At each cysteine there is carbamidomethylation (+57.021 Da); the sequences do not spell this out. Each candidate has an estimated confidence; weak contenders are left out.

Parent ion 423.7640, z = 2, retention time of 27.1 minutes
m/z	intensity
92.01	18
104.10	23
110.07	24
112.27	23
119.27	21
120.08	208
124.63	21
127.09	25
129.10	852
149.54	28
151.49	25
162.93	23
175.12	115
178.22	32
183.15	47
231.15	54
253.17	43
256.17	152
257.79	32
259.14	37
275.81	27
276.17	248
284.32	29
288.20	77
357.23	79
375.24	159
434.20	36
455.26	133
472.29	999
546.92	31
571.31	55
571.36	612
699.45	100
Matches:
#1 FKVPSLR (high, 99%)
PTMs: none
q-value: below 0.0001
Protein: Cytochrome-c peroxidase (Fjoh_5007, A5F9V9)
Protein positions: 264-270
Stretches of unproven order: none
Peaks accounted for:
- 120.08: imm(F)
- 175.12: y1
- 259.14: b2-NH3
- 276.17: b2
- 288.20: y2
- 357.23: b3-H2O
- 375.24: b3
- 455.26: b4-NH3
- 472.29: b4
- 571.36: y5
- 699.45: y6

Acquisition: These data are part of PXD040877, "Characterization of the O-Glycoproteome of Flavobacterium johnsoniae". This one is from Flavobacterium johnsoniae UW101. Recorded for this sample: strain: UW101; extract: SDS-PAGE gel bands, trypsin digest. Protein cleavage by trypsin. Source instrument: Orbitrap Fusion Lumos.